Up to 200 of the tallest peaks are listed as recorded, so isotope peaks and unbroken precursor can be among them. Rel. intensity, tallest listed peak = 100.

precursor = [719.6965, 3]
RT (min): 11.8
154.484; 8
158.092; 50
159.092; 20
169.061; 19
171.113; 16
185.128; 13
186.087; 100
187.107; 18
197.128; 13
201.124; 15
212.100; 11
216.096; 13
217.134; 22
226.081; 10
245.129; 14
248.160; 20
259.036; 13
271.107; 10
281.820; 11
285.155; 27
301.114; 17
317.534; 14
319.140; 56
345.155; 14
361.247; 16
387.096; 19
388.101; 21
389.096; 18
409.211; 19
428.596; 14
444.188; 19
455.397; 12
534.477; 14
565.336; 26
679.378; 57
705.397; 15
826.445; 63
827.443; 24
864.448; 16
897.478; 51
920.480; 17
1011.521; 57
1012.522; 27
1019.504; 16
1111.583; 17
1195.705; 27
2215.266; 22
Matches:
#1 LGNFAAGNSSQVNAFNGFITK - 90%
Modifications: none
Matched intensity: 40%
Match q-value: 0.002
Cleavage: one end was not made by the enzyme
Residues the ladder does not order: L1-G2, F4-V12, G17-F18, T20-K21
Peaks accounted for: 248.160 y2, 361.247 y3, 565.336 y5, 679.378 y6, 826.445 y7, 897.478 y8, 1011.521 y9, 171.113 b2, 285.155 b3, 319.140 int(GNF), 827.443 y7 isotope, 1012.522 y9 isotope

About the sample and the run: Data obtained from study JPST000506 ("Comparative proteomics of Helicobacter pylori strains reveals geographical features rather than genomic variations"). The sample: organism: Helicobacter pylori. Digestion: trypsin.